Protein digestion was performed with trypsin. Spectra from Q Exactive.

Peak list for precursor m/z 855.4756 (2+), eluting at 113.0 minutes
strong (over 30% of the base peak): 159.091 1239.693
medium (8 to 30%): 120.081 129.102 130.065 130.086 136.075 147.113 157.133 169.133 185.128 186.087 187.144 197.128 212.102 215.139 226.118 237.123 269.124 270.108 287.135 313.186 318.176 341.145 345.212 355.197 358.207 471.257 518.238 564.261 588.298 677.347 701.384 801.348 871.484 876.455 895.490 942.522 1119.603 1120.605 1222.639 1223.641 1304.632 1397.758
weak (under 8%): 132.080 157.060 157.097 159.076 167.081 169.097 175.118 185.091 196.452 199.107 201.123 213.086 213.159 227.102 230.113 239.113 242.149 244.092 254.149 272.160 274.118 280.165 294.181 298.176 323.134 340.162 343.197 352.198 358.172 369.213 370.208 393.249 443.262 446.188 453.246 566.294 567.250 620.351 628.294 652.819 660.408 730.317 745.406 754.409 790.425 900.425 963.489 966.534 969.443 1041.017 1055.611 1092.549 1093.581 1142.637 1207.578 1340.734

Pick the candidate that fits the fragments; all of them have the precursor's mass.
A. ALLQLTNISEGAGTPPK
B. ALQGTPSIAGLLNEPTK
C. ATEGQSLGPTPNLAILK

B
Matching b and y ions: 2 for A, 16 for B and 1 for C.

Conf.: 0.99
Fragment annotation:
| m/z | ion |
|---|---|
| 147.113 | y(1) |
| 345.212 | y(3) |
| 588.298 | y(5) |
| 701.384 | y(6) |
| 871.484 | y(8) |
| 942.522 | y(9) |
| 1055.611 | y(10) |
| 1142.637 | y(11) |
| 1239.693 | y(12) |
| 620.351 | y(12)^2 |
| 1340.734 | y(13) |
| 1397.758 | y(14) |
| 185.128 | b(2) |
| 313.186 | b(3) |
| 370.208 | b(4) |
| 471.257 | b(5) |
| 129.102 | y(1)-H2O |
| 130.086 | y(1)-NH3 |
| 754.409 | y(15)-H2O^2 |
| 352.198 | b(4)-H2O |
| 453.246 | b(5)-H2O |
| 157.133 | a(2) |
| 443.262 | a(5) |
| 242.149 | IAG internal |
| 254.149 | SIA-H2O internal |
| 269.124 | QGT-H2O internal |
| 272.160 | SIA internal |
| 280.165 | PSI-H2O internal |
| 287.135 | QGT internal |
| 298.176 | PSI internal |
| 323.134 | NEP-H2O internal |
| 341.145 | NEP internal |
| 369.213 | PSIA internal |